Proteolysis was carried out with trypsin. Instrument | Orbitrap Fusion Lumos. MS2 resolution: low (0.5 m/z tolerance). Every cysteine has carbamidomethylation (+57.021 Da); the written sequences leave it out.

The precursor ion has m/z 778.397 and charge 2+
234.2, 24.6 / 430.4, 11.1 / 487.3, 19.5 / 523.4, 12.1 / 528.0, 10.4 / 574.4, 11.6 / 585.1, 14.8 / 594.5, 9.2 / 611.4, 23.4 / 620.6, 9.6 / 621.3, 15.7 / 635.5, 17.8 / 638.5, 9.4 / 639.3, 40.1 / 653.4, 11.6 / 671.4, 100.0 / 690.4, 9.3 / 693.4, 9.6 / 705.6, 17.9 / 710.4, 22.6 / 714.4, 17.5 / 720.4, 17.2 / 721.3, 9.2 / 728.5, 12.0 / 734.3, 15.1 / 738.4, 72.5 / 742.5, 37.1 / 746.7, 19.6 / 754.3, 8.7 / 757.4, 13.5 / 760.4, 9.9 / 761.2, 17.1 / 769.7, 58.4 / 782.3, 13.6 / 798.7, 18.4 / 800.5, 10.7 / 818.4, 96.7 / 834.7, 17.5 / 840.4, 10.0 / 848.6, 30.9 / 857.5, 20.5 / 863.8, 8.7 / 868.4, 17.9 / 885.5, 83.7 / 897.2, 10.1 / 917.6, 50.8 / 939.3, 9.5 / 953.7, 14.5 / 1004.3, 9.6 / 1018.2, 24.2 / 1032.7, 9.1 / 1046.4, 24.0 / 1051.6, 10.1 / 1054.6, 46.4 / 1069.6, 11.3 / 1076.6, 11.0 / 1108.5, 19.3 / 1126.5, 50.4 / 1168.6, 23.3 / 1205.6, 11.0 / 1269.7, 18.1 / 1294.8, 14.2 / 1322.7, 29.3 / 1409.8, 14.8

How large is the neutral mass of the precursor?
1554.779 Da. Working: subtract the proton mass 1.00728 from the m/z, then multiply by 2.

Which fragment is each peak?
y(2)+ = 234.2; y(4)+ = 430.4; y(5)+ = 487.3; y(6)+ = 574.4; y(7)+ = 671.4; y(8)+ = 818.4; y(9)+ = 917.6; y(10)+ = 1054.6; y(10)++ = 528.0; y(11)+ = 1168.6; y(11)++ = 585.1; y(12)+ = 1269.7; y(12)++ = 635.5; y(14)++ = 714.4; b(7)+ = 639.3; b(8)+ = 738.4; b(9)+ = 885.5; b(11)+ = 1069.6; b(12)+ = 1126.5; b(14)+ = 1322.7; b(15)+ = 1409.8; y(7)-H2O+ = 653.4; y(8)-H2O+ = 800.5; b(7)-H2O+ = 621.3; b(8)-H2O+ = 720.4; b(9)-NH3+ = 868.4; b(11)-H2O+ = 1051.6; b(12)-H2O+ = 1108.5; b(13)-H2O+ = 1205.6; a(7)+ = 611.4; a(8)+ = 710.4; precursor-H2O++ = 769.7; b(8)-H2O+ iso1 = 721.3

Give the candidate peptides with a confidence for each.
GASATNHVFPSGPVSK
Conf.: 0.99

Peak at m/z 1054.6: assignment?
m/z 1054.6 represents y(10)+, namely the last 10 residues (HVFPSGPVSK), charge 1+.

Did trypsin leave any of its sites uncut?
None.

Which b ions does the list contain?
b7, b8, b9, b11, b12, b14 and b15.